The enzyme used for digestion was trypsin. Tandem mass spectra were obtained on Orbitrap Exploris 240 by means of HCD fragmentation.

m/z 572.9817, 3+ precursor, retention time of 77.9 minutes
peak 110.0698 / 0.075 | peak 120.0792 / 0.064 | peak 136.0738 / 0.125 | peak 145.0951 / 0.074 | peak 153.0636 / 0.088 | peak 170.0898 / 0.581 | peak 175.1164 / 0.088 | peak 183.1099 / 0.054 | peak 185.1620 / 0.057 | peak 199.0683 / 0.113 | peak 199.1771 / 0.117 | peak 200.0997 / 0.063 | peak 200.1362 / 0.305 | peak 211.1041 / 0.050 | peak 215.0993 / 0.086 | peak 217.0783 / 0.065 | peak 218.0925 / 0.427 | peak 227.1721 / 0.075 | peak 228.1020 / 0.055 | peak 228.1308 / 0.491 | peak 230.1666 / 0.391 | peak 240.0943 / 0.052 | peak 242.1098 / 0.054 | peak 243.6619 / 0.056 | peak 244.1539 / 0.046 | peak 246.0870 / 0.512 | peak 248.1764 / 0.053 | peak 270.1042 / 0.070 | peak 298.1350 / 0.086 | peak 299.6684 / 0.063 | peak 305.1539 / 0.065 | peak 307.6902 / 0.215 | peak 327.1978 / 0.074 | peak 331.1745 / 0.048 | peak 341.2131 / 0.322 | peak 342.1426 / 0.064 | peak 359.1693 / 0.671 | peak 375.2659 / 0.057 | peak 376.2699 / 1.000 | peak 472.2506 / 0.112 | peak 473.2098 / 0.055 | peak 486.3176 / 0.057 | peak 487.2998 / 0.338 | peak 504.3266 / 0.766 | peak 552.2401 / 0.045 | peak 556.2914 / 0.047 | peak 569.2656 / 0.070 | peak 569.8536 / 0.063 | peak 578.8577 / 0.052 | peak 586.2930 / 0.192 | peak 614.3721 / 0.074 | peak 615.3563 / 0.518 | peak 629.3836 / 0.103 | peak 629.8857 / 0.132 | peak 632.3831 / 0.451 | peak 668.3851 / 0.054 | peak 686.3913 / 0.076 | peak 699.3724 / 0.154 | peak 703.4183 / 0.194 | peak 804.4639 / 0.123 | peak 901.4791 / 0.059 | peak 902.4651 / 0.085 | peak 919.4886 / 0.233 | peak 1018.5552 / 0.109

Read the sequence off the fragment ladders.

The precursor at m/z 572.9817 with charge 3+ has a neutral mass of 1715.923 Da.

From the C-terminus, the y series, with water plus one proton (19.018) as its origin:
y1 376.2699: +357.2521 = K(+229.16)
y2 504.3266: +128.0567 = Q
y3 632.3831: +128.0565 = Q
y4 703.4183: +71.0352 = A
y5 804.4639: +101.0456 = T
y6 919.4886: +115.0247 = D
y7 1018.5552: +99.0666 = V
Difference between MH+ and the last y ion: 698.38 = an open gap

In the b series, reading runs from the N-terminus and begins at a proton (1.007):
b2 246.0870: +245.0797 = maybe M + N; order not shown
b3 359.1693: +113.0823 = L/I
b4 472.2506: +113.0813 = L/I
b5 586.2930: +114.0424 = N
b6 699.3724: +113.0794 = L/I

Putting the steps together: <gap 245.0797>LLNLVDTAQQK[TMT6plex]. This is not a full sequence. Mass does not tell L from I, so L stands for either.

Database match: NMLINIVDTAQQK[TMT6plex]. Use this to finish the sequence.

245.0797: NM, 245.083 by calculation
The whole peptide comes to 1715.944 Da, against 1715.923 measured.

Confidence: 0.99
Peak labels: 376.2699 -> y1, 504.3266 -> y2, 632.3831 -> y3, 703.4183 -> y4, 804.4639 -> y5, 919.4886 -> y6, 1018.5552 -> y7, 246.0870 -> b2, 359.1693 -> b3, 472.2506 -> b4, 586.2930 -> b5, 699.3724 -> b6, 486.3176 -> y2-H2O, 487.2998 -> y2-NH3, 244.1539 -> y2-NH3(2+), 614.3721 -> y3-H2O, 615.3563 -> y3-NH3, 686.3913 -> y4-NH3, 901.4791 -> y6-H2O, 902.4651 -> y6-NH3, 342.1426 -> b3-NH3, 569.2656 -> b5-NH3, 218.0925 -> a2, 331.1745 -> a3, 199.0683 -> int(DT-H2O), 199.1771 -> int(LI-CO), 200.0997 -> int(AQ), 200.1362 -> int(IN-CO), 215.0993 -> int(VD), 217.0783 -> int(DT), 227.1721 -> int(LI), 228.1308 -> int(IN), 327.1978 -> int(NIV), 341.2131 -> int(LIN), 230.1666 -> cleaved tag